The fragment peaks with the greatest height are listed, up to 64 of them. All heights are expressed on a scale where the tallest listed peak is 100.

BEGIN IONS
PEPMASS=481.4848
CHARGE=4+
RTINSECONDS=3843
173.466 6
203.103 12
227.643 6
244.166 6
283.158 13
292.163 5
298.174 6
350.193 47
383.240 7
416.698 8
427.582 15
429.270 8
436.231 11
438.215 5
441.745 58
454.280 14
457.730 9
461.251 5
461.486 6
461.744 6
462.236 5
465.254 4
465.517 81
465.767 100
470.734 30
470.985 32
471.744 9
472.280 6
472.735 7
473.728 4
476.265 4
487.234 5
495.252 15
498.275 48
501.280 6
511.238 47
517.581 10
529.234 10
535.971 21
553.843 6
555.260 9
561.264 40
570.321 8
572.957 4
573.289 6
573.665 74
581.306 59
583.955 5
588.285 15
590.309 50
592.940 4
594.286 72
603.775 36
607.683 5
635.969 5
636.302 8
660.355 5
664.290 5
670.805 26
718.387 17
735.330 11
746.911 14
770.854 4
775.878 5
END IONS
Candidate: [+43.0058]-VVMVTRHPDM[+15.9949]DEAVHK 70%
Measured neutral mass: 1921.910 Da
Fragment ions: [(383.240, "y3"), (454.280, "y4"), (227.643, "y4²⁺"), (292.163, "y5²⁺"), (529.234, "y9²⁺"), (775.878, "y13²⁺"), (517.581, "y13³⁺"), (561.264, "y14³⁺"), (594.286, "y15³⁺"), (670.805, "b11²⁺"), (735.330, "b12²⁺"), (770.854, "b13²⁺"), (592.940, "b15³⁺"), (283.158, "y5-H2O²⁺")]

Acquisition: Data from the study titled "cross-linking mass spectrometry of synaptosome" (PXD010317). The origin of the sample is Mus musculus. The protease here was trypsin. Acquisition: CID on LTQ Orbitrap Elite.